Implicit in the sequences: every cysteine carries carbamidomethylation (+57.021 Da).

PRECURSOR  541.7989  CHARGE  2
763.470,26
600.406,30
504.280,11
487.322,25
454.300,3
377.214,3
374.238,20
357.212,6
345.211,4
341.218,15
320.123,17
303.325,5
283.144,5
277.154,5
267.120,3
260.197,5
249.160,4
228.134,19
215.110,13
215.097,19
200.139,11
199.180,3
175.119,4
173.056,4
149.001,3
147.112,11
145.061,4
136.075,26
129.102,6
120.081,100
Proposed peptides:
1. DGFYIINIK, 0.99
Modified residues: none
Theoretical neutral mass: 1081.5808 Da
Precursor mass error: +2.3 ppm
Intensity explained: 84%
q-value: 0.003
Protein: Thiol:disulfide interchange protein (NAMH_0053, B9L787)
Location: 56-64
Observed mass: 1081.583 Da
Residues whose order the peaks leave open: D1-G2
Peaks accounted for: 120.081 -> imm. F; 129.102 -> y1-H2O+; 136.075 -> imm. Y; 145.061 -> a2+; 147.112 -> y1+; 173.056 -> b2+; 200.139 -> internal IN-CO; 228.134 -> internal IN; 249.160 -> internal YI-CO; 260.197 -> y2+; 277.154 -> internal YI; 320.123 -> b3+; 341.218 -> internal IIN; 357.212 -> y3-NH3+; 374.238 -> y3+; 454.300 -> internal IINI; 487.322 -> y4+; 504.280 -> internal YIIN; 600.406 -> y5+; 763.470 -> y6+

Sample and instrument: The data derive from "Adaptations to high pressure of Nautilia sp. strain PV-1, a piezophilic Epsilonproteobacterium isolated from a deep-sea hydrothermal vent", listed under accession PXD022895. Species: Nautilia sp. PV-1. Cells lysed in Laemmli buffer with sonication and urea, SDS-PAGE gel bands trypsin-digested, peptides desalted on a precolumn and separated on a 75 µm nano column; label-free spectral counting on Q Exactive HF with nanoelectrospray. The sample: strain: PV-1; material: cells; genome: NZ_CP026530. Digestion protease: trypsin. The instrument was Q Exactive HF.